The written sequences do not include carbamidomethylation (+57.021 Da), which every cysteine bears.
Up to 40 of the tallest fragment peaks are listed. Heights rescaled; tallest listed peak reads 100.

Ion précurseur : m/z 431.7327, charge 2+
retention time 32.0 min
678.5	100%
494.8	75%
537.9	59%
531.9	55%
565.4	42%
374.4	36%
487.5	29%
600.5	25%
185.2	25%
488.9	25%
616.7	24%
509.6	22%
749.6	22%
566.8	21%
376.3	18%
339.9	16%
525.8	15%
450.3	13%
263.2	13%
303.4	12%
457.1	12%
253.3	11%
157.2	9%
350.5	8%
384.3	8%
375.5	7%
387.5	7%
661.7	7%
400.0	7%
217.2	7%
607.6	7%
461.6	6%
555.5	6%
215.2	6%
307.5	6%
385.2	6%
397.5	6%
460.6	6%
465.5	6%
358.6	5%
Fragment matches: 157.2 (y(1)-H2O), 263.2 (b(2)), 303.4 (y(2)), 374.4 (y(3)), 375.5 (y(3) M+1), 376.3 (b(3)), 487.5 (y(4)), 600.5 (y(5))
Match: FDLIAQR
Reliability: 0.98
Mods: none
Formula: C39H63N11O11
Calculated monoisotopic mass: 861.4709 Da
Neutral mass: 861.451 Da
Residues whose order the peaks leave open: F1-D2, Q6-R7

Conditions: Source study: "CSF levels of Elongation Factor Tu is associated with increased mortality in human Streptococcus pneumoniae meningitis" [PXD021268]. In terms of species, the sample is from Homo sapiens. Enzymatic digestion was performed using trypsin. The peptide ions were fragmented by CID; the mass spectrometer was LTQ Orbitrap. Low-resolution MS/MS; allow 0.5 m/z on fragment masses.